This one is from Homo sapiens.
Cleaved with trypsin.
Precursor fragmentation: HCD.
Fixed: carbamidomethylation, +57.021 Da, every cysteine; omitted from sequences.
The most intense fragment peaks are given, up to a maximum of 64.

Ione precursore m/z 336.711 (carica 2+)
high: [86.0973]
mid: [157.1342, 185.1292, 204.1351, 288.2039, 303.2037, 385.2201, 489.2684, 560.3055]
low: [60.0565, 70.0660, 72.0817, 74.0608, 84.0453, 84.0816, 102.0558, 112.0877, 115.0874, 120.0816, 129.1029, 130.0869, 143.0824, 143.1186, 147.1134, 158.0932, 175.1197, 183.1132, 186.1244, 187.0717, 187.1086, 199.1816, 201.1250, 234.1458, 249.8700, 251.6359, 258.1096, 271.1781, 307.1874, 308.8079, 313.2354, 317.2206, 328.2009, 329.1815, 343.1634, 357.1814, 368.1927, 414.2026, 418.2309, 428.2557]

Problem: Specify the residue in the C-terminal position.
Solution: Residue: arginine (R).

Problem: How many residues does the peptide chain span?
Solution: The peptide has 7 residues.

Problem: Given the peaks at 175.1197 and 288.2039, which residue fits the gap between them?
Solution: The two peaks differ by 113.0842; this matches leucine or isoleucine (L/I), residue mass 113.0841.

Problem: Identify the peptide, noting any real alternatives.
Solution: KGAAGLR
ID confidence: fairly confident, 90%

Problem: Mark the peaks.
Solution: y1 = 175.1197, y2 = 288.2039, b2 = 186.1244, b4 = 328.2009, b5 = 385.2201, y1-NH3 = 158.0932, y2-NH3 = 271.1781, b5-NH3 = 368.1927, Imm-K-NH3 = 84.0816, Imm-L/I = 86.0973, Imm-R-NH3 = 112.0877

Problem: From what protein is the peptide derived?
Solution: RING finger protein 113B (RNF113B, Q8IZP6), residues 28 to 34.

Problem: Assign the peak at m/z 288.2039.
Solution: The peak at m/z 288.2039 is y2: the last 2 residues (LR), charge 1+.